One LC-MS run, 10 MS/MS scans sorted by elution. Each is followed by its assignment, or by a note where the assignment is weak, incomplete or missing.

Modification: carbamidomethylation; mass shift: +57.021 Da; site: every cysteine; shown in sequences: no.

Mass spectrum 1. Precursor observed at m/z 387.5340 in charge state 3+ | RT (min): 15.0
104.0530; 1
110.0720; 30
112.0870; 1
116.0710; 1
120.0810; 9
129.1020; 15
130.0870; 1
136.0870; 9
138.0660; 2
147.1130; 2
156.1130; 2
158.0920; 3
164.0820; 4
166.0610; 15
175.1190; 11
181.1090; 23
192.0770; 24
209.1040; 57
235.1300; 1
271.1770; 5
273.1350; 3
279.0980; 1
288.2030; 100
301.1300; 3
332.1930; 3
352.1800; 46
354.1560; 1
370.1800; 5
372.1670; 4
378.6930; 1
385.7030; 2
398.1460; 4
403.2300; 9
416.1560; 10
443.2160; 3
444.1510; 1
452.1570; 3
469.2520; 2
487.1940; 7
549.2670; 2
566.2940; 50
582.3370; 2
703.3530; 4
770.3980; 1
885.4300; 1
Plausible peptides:
1. FKN(+0.98)GMLHGQK, 90%
Chemical formula: C51H81N15O14S
Calculated monoisotopic mass: 1159.5808 Da
Precursor mass error: -0.6 ppm
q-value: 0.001
What each peak is:
104.0530: imm(M)
110.0720: imm(H)
120.0810: imm(F)
129.1020: y_1-H2O
130.0870: y_1-NH3
147.1130: y_1
235.1300: y_4++
332.1930: y_3
385.7030: y_7++
443.2160: y_8++
469.2520: y_4
582.3370: y_5
770.3980: y_7
885.4300: y_8

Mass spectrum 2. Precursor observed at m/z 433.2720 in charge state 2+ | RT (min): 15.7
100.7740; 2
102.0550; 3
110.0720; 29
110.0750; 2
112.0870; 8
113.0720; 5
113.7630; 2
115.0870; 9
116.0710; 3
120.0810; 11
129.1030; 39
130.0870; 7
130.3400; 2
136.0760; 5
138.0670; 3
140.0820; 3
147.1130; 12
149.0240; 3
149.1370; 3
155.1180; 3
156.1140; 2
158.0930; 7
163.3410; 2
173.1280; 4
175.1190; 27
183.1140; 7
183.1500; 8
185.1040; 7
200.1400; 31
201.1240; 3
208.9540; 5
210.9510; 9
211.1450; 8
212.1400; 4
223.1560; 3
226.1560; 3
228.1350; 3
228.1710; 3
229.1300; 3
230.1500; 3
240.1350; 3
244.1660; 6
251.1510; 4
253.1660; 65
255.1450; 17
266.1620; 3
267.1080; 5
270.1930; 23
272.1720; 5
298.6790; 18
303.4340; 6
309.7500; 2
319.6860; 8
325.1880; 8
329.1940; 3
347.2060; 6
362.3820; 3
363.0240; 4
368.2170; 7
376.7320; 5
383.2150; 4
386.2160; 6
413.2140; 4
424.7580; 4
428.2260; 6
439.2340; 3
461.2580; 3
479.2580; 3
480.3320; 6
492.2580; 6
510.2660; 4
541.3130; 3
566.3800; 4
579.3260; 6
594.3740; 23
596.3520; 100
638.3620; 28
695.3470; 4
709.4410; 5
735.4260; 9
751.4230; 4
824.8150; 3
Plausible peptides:
1. IRPINPR, 95%
Chemical formula: C38H68N14O9
Calculated monoisotopic mass: 864.5294 Da
Precursor mass error: +0.1 ppm
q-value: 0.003
What each peak is:
112.0870: imm(R-NH3)
158.0930: y_1-NH3
175.1190: y_1
183.1500: internal PI-CO
200.1400: internal IN-CO
211.1450: internal PI
228.1350: internal IN
253.1660: b_2-NH3
255.1450: y_2-NH3
270.1930: b_2
272.1720: y_2
298.6790: y_5++
325.1880: internal PIN
368.2170: y_6-NH3++
376.7320: y_6++
386.2160: y_3
424.7580: p-NH3++
480.3320: b_4
566.3800: a_5
579.3260: y_5-NH3
594.3740: b_5
596.3520: y_5
735.4260: y_6-NH3

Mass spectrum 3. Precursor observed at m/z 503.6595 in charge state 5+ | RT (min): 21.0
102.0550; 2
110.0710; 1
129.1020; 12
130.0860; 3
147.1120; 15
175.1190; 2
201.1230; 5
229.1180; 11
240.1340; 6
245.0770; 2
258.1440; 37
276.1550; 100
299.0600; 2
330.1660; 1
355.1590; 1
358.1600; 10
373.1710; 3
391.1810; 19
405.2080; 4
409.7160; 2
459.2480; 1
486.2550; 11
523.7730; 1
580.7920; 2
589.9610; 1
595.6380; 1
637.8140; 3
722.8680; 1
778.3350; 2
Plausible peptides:
1. RAPELGHGVEGGNVAKPDPEVTER, 90%
Chemical formula: C106H172N34O37
Calculated monoisotopic mass: 2513.2623 Da
Precursor mass error: -0.5 ppm
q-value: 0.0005
What each peak is:
102.0550: imm(E)
110.0710: imm(H)
175.1190: y_1
405.2080: y_3
409.7160: b_8++
459.2480: b_9++
523.7730: b_10++
580.7920: b_12++
595.6380: b_18+++
637.8140: b_13++
722.8680: b_15++

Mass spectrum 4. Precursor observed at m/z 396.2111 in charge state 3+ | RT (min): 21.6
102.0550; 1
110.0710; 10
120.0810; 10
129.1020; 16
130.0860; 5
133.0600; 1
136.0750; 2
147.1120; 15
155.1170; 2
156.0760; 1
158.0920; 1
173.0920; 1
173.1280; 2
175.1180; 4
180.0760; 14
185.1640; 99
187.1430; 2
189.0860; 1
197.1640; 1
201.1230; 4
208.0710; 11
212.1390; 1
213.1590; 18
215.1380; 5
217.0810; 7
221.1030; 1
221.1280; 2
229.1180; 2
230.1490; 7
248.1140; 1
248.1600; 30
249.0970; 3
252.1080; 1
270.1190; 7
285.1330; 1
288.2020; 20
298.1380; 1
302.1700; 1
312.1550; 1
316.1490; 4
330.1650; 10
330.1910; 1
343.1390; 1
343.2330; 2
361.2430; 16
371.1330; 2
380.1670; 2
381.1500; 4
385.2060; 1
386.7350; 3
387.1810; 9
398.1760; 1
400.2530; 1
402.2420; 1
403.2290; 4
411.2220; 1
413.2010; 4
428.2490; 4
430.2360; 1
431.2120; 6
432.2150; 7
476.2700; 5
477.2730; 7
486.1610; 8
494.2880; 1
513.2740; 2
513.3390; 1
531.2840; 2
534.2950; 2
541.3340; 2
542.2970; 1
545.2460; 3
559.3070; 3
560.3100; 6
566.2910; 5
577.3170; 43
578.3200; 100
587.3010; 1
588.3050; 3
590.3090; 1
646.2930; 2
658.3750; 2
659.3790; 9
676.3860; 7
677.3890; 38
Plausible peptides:
1. KVEALTFQHN, 90%
Chemical formula: C53H83N15O16
Calculated monoisotopic mass: 1185.6142 Da
Precursor mass error: -2.3 ppm
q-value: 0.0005
What each peak is:
102.0550: imm(E)
110.0710: imm(H)
120.0810: imm(F)
133.0600: y_1
252.1080: y_2-H2O
270.1190: y_2
380.1670: y_3-H2O
381.1500: y_3-NH3
398.1760: y_3
400.2530: a_4
411.2220: b_4-NH3
428.2490: b_4
513.3390: a_5
541.3340: b_5
545.2460: y_4
646.2930: y_5

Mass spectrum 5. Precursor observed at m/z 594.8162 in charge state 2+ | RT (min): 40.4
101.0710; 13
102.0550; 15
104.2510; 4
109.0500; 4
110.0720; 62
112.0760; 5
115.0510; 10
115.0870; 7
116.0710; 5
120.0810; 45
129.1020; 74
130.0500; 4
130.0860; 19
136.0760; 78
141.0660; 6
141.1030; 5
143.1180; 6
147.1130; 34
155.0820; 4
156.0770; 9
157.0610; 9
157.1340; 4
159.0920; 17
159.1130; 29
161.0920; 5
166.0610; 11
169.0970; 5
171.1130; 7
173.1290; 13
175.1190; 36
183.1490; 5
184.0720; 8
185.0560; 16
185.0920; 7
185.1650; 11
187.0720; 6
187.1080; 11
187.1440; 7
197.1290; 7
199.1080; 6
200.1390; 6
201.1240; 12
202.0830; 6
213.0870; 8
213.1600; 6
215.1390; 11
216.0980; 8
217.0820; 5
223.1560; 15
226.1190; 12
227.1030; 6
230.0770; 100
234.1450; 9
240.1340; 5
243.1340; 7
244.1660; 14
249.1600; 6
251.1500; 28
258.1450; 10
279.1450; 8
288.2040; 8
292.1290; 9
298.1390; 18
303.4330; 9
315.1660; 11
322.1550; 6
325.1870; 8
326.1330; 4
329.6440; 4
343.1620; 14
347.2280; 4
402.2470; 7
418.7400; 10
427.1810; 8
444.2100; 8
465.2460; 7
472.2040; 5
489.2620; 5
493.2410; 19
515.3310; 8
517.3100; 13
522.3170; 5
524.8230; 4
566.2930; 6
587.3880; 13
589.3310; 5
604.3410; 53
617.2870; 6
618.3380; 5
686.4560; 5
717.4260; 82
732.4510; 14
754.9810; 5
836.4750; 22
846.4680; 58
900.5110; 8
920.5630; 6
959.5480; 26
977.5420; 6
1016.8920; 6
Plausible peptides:
1. NN(+0.98)LELSTQLR, 65%
2. N(+0.98)NLELSTQLR, 30%
These differ only in where the modification sits.
What each peak is under the best match:
101.0710: imm(Q)
102.0550: imm(E)
175.1190: y_1
202.0830: a_2
230.0770: b_2
288.2040: y_2
315.1660: a_3
326.1330: b_3-NH3
343.1620: b_3
444.2100: a_4
472.2040: b_4
517.3100: y_4
604.3410: y_5
717.4260: y_6
846.4680: y_7
959.5480: y_8

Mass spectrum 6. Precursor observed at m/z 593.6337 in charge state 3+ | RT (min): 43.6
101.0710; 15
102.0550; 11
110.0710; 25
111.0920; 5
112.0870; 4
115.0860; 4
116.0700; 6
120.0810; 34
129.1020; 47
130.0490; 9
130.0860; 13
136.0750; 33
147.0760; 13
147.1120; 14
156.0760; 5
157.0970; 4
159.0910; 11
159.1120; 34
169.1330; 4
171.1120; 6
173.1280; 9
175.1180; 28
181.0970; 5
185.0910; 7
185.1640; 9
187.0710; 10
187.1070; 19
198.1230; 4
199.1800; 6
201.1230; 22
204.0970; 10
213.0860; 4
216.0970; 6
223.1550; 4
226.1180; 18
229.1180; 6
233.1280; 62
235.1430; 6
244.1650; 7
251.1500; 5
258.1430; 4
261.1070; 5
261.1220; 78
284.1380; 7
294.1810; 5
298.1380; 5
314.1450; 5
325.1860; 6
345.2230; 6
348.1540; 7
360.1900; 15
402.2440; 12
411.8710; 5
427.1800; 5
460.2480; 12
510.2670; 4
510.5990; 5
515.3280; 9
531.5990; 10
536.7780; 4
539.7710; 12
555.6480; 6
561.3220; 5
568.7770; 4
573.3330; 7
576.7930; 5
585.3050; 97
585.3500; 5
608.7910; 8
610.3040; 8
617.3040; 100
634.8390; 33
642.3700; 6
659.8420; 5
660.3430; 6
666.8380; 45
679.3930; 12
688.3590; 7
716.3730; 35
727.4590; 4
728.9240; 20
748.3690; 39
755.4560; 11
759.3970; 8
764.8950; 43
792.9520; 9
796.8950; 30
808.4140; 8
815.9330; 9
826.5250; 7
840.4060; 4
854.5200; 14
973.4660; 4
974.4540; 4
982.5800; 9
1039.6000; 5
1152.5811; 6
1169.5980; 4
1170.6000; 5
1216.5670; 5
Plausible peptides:
1. VSPYVPWIEETM(+15.99)RR, 70%
2. none of these, 30%
What each peak is:
102.0550: imm(E)
112.0870: imm(R-NH3)
136.0750: imm(Y)
159.0910: imm(W)
159.1120: a_2
175.1180: y_1
187.1070: b_2
348.1540: internal SPY
360.1900: internal PYV
531.5990: y_12+++
536.7780: y_8-CH4SO++
568.7770: y_8++
585.3050: y_9-CH4SO++
608.7910: y_9-NH3++
617.3040: y_9++
634.8390: y_10-CH4SO++
666.8380: y_10++
716.3730: y_11-CH4SO++
748.3690: y_11++
764.8950: y_12-CH4SO++
796.8950: y_12++
808.4140: y_13-CH4SO++
840.4060: y_13++
1169.5980: y_9-CH4SO
1170.6000: y_9-CH4SO 13C
1216.5670: y_9-NH3

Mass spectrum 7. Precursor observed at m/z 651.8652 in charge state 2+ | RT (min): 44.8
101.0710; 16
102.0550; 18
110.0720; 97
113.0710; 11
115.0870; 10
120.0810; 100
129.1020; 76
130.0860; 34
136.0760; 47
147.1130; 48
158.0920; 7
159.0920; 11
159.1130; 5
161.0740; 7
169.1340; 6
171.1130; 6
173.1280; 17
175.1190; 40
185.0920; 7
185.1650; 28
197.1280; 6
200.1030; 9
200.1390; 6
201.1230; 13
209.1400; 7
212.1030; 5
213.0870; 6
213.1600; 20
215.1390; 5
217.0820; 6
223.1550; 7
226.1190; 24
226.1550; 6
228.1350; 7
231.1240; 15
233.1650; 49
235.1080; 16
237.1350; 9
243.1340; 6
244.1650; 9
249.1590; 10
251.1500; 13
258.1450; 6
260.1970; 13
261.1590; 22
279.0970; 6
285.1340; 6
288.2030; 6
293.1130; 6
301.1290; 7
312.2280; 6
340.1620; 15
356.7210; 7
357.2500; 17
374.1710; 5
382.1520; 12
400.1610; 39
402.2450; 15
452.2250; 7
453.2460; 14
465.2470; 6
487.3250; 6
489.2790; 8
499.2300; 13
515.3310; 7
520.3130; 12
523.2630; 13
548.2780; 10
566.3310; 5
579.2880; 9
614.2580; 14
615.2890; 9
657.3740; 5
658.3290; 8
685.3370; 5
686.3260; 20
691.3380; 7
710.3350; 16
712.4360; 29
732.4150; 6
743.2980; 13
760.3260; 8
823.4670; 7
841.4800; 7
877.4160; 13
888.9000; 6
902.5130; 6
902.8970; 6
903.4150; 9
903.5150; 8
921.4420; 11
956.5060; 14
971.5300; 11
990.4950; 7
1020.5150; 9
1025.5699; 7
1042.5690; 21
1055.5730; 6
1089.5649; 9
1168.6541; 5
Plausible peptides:
1. FLASNLHYPLK, 99%
Chemical formula: C63H95N15O15
Calculated monoisotopic mass: 1301.7132 Da
Precursor mass error: +2.0 ppm
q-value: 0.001
What each peak is:
110.0720: imm(H)
120.0810: imm(F)
129.1020: y_1-H2O
130.0860: y_1-NH3
136.0760: imm(Y)
147.1130: y_1
233.1650: a_2
260.1970: y_2
261.1590: b_2
357.2500: y_3
452.2250: internal SNLH
520.3130: y_4
657.3740: y_5
971.5300: y_8
1042.5690: y_9

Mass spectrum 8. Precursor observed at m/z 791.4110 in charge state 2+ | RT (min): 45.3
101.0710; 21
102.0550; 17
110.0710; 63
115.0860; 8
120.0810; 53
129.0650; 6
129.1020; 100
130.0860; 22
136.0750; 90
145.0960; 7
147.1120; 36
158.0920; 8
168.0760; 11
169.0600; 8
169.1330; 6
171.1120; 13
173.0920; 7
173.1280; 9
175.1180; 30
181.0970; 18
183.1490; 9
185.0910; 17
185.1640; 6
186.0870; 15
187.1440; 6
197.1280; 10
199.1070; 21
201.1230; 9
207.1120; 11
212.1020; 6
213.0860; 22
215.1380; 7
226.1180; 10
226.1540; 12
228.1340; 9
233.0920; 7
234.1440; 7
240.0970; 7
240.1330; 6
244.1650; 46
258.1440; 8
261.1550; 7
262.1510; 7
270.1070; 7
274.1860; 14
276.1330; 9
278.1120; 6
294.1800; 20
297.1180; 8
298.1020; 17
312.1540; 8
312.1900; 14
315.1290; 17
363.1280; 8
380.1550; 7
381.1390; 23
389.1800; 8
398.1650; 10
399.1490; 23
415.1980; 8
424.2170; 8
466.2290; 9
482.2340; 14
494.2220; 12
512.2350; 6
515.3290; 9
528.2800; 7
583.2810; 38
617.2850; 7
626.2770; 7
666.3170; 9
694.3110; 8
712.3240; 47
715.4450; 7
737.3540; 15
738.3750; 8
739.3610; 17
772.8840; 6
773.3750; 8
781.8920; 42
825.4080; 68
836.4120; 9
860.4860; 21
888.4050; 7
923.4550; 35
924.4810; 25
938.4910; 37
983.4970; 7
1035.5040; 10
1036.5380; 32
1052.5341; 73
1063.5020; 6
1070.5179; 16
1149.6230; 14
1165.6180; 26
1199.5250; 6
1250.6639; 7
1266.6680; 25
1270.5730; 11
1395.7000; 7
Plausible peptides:
1. YAPTILSVANQYNK, 90%
Chemical formula: C72H112N18O22
Calculated monoisotopic mass: 1580.8199 Da
Precursor mass error: -7.8 ppm
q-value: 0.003
What each peak is:
101.0710: imm(Q)
129.1020: y_1-H2O
130.0860: y_1-NH3
136.0750: imm(Y)
147.1120: y_1
207.1120: a_2
261.1550: y_2
415.1980: b_4-H2O
424.2170: y_3
528.2800: b_5-H2O
666.3170: y_5
737.3540: y_6
923.4550: y_8
1036.5380: y_9
1149.6230: y_10
1250.6639: y_11

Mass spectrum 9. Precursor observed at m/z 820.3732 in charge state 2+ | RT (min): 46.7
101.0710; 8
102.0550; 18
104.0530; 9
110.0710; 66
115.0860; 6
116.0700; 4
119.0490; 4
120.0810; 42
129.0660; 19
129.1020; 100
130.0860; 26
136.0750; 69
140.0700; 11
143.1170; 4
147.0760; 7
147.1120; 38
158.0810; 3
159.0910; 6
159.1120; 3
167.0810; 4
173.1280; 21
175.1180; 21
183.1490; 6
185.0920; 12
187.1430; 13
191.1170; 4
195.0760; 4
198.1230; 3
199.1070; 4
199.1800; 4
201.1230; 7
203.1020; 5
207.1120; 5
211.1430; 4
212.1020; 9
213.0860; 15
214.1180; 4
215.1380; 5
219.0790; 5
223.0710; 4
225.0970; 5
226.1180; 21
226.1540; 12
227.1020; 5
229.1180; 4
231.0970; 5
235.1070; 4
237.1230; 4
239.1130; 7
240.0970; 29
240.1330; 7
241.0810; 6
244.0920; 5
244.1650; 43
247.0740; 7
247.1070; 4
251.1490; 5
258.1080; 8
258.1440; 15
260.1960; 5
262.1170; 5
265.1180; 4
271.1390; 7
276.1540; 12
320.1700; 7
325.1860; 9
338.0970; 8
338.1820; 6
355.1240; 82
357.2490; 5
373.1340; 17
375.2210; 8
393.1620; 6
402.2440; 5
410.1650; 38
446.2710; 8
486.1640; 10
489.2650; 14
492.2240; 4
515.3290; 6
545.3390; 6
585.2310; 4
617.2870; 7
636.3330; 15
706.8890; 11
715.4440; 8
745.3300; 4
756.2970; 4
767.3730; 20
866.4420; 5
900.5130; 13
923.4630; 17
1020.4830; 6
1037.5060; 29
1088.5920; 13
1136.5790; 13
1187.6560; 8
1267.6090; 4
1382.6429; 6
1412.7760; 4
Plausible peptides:
1. EQDMVNGVMFNVEK, 99%
Chemical formula: C69H110N18O24S2
Calculated monoisotopic mass: 1638.7382 Da
Precursor mass error: -3.9 ppm
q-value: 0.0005
What each peak is:
101.0710: imm(Q)
102.0550: a_1
104.0530: imm(M)
120.0810: imm(F)
129.1020: y_1-H2O
130.0860: y_1-NH3
147.1120: y_1
240.0970: b_2-H2O
241.0810: b_2-NH3
258.1080: b_2
258.1440: y_2-H2O
271.1390: internal VNG
276.1540: y_2
355.1240: b_3-H2O
373.1340: b_3
375.2210: y_3
486.1640: b_4-H2O
489.2650: y_4
492.2240: internal VMFN
585.2310: b_5-H2O
636.3330: y_5
756.2970: b_7-H2O
767.3730: y_6
866.4420: y_7
923.4630: y_8
1020.4830: y_9-NH3
1037.5060: y_9
1136.5790: y_10
1267.6090: y_11
1382.6429: y_12

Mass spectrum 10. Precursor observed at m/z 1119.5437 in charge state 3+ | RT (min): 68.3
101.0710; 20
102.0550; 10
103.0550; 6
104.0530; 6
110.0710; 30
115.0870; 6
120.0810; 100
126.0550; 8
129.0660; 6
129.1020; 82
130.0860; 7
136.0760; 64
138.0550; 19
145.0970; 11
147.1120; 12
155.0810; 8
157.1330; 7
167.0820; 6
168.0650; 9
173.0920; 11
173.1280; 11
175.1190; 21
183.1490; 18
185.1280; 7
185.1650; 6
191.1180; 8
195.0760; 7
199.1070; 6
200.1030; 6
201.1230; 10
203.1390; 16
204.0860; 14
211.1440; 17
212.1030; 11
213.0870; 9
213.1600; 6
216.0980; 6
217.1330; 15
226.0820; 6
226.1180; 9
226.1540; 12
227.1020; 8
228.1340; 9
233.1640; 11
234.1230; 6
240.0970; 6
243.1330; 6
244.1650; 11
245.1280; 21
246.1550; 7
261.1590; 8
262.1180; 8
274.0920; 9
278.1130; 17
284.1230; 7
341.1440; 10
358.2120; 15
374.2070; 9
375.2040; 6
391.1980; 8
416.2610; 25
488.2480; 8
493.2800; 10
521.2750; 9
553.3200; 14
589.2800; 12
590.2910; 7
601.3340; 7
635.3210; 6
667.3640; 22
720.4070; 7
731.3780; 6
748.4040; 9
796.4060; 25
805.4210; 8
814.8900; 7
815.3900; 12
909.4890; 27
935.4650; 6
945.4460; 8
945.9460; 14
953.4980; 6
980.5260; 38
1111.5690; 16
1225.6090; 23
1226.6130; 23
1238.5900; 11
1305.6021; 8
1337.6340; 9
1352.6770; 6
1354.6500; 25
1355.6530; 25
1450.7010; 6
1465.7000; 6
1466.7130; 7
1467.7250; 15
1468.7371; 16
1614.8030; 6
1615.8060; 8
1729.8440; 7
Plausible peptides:
1. FPLYNLGFGNN(+0.98)LNYNFLENMALENHGLAR, 45%
2. FPLYNLGFGN(+0.98)NLNYNFLENMALENHGLAR, 35%
3. FPLYNLGFGNNLN(+0.98)YNFLENMALENHGLAR, 10%
4. FPLYNLGFGNNLNYN(+0.98)FLENMALENHGLAR, 5%
These differ only in where the modification sits.
What each peak is under the best match:
102.0550: imm(E)
104.0530: imm(M)
110.0710: imm(H)
120.0810: imm(F)
136.0760: imm(Y)
157.1330: internal AL-CO
175.1190: y_1
183.1490: internal PL-CO
185.1280: internal AL
211.1440: internal PL
217.1330: a_2
228.1340: internal NL
233.1640: internal FL-CO
234.1230: internal NF-CO
243.1330: internal LE
245.1280: b_2
246.1550: y_2
261.1590: internal FL
262.1180: internal NF
278.1130: internal YN
358.2120: b_3
374.2070: internal PLY
375.2040: internal NFL
391.1980: internal LYN
416.2610: y_4
488.2480: internal PLYN
493.2800: a_4
521.2750: b_4
553.3200: y_5
601.3340: internal PLYNL
635.3210: b_5
667.3640: y_6
720.4070: a_6
731.3780: b_6-NH3
748.4040: b_6
796.4060: y_7
805.4210: b_7
909.4890: y_8
935.4650: b_8-NH3
980.5260: y_9
1111.5690: y_10
1225.6090: y_11
1226.6130: y_11 13C
1238.5900: b_11
1337.6340: y_12-NH3
1354.6500: y_12
1355.6530: y_12 13C
1450.7010: y_13-NH3
1465.7000: b_13
1466.7130: b_13 13C
1467.7250: y_13
1468.7371: y_13 13C
1614.8030: y_14
1615.8060: y_14 13C

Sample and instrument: Proteins were digested with trypsin. The mass spectrometer used for acquisition was Q Exactive HF-X.